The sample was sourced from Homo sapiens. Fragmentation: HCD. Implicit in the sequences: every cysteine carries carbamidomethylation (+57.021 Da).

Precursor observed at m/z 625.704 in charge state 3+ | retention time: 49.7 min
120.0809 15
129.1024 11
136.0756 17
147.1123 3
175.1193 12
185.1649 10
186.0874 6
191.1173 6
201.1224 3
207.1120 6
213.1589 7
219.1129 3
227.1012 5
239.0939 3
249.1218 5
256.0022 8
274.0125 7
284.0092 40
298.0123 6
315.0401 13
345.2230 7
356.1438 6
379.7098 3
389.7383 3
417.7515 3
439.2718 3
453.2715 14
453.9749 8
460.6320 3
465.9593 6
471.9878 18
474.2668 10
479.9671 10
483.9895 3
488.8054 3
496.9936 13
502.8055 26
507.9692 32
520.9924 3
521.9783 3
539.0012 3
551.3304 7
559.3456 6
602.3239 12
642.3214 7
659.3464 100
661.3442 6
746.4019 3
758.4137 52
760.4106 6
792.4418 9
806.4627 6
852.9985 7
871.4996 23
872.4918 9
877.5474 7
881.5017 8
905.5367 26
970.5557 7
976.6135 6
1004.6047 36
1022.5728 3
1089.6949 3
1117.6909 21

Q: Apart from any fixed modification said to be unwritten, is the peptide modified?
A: The answer is no.

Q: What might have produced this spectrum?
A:
1. LGPWRPVVVLVGQEAVR: 0.99

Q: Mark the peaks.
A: y1 = 175.12, int(VL-CO) = 185.16, int(GQ) = 186.09, int(VL) = 213.16, y3 = 345.22, y7^2 = 379.71, b8^2 = 453.27, y4 = 474.27, b9^2 = 502.81, b10^2 = 559.35, y5 = 602.32, y6-NH3 = 642.32, y6 = 659.35, y7 = 758.41, b7 = 806.46, y15^2 = 853.00, y8 = 871.50, y16-H2O^2 = 872.49, y16^2 = 881.50, b8 = 905.54, y9 = 970.56, a9 = 976.61, b9 = 1004.60, a10 = 1089.69, b10 = 1117.69

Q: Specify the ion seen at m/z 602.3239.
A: m/z 602.3239 is labelled y5, which refers to the last 5 residues (QEAVR), charge 1+.

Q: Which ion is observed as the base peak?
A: At m/z 659.3464 the ion is y6, which denotes the last 6 residues (GQEAVR), charge 1+.

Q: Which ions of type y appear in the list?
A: y1, y3, y4, y5, y6, y7, y8, y9, y15 and y16.

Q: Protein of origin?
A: Cytochrome P450 2S1 (CYP2S1, Q96SQ9), residues 72 to 88.